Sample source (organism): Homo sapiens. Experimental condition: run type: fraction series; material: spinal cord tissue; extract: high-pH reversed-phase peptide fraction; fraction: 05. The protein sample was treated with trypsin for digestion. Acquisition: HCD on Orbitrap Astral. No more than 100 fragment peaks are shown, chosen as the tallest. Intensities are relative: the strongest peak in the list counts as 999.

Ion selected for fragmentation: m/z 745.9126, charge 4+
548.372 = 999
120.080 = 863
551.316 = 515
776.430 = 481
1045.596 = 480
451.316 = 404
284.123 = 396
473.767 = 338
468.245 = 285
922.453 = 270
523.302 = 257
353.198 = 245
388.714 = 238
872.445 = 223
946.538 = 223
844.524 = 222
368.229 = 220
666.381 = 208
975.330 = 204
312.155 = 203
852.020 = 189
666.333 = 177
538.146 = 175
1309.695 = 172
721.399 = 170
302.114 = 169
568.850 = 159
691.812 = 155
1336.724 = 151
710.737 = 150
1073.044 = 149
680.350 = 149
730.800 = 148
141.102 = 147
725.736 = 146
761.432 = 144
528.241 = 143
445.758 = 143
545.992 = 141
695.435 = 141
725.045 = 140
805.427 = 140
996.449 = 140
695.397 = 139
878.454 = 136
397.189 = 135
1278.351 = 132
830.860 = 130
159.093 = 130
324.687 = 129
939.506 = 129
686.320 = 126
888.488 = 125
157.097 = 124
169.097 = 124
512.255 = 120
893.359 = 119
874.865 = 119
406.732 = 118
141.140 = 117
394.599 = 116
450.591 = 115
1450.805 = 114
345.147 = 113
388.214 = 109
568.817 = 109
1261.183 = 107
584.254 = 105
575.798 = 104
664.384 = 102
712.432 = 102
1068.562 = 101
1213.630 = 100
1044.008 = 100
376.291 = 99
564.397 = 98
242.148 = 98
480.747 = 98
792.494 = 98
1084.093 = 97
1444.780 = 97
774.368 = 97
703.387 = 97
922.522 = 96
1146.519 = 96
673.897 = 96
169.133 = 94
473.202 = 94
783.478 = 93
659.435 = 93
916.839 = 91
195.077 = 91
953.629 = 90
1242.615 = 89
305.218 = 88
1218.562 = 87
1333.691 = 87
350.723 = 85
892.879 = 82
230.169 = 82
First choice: [TMTpro]-M[Oxidation]VPGALGVPADLAPVDVEFSFPK[TMTpro], 90%
Modified residues: a TMTpro tag on the N-terminus, oxidation on M1 and a TMTpro tag on K23
Theoretical neutral mass: 2979.6277 Da
Bond coverage: 7 of 22
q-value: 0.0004
Protein: Periaxin (PRX, Q9BXM0)
Position in protein: 140-162
Species: Homo sapiens
Neutral mass: 2979.621 Da
Order taken from the database: M1-V2, P3-A5, L6-G7, P9-S20
Assignments: y2 548.372, immonium F 120.080, b2 551.316, b5 776.430, b8 1045.596, y1 451.316, internal PAD 284.123, internal PADLA 468.245, b7 946.538, internal PVD 312.155, y3 695.435, y10-H2O 1450.805, b5-CH4SO 712.432, internal GAL 242.148